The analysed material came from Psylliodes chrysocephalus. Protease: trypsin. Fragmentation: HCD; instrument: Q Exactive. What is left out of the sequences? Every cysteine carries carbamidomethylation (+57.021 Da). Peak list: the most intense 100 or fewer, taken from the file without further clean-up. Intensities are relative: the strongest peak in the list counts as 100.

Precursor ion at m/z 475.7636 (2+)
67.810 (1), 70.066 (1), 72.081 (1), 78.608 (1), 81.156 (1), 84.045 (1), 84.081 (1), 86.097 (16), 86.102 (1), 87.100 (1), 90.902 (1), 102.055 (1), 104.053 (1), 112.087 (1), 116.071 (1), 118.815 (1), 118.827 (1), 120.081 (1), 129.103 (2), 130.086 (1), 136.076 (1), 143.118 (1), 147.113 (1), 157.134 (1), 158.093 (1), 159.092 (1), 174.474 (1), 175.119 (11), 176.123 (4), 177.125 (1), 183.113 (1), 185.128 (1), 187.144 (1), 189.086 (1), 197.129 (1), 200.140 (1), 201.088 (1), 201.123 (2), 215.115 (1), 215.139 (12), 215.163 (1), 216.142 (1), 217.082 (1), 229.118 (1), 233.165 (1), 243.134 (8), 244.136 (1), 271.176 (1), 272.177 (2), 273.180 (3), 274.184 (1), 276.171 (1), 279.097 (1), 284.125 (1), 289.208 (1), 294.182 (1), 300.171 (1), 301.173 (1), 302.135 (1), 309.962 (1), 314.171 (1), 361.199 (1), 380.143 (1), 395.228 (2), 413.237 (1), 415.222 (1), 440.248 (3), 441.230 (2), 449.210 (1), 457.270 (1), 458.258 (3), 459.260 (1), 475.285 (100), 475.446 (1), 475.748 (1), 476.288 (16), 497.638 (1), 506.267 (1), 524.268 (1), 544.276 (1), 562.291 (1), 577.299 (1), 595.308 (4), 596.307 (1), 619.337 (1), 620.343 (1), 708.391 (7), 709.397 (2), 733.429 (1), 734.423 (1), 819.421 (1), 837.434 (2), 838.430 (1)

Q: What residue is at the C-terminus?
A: Lysine, written K.

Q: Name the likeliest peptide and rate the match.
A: LEIAETFK
Match confidence: 99%
Could also be: none close

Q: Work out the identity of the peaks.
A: 147.113: y1; 294.182: y2; 395.228: y3; 524.268: y4; 595.308: y5; 708.391: y6; 837.434: y7; 243.134: b2; 129.103: y1-H2O; 130.086: y1-NH3; 276.171: y2-H2O; 577.299: y5-H2O; 819.421: y7-H2O; 215.139: a2; 157.134: int(IA-CO); 185.128: int(IA); 201.088: int(AE); 284.125: int(AET-H2O); 302.135: int(AET); 314.171: int(EIA); 84.045: immonium E-H2O; 84.081: immonium K-NH3; 86.097: immonium L/I; 102.055: immonium E; 120.081: immonium F; 87.100: immonium L/I isotope; 216.142: a2 isotope; 244.136: b2 isotope; 596.307: y5 isotope; 709.397: y6 isotope; 838.430: y7 isotope

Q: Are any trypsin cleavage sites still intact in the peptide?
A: Count: 0.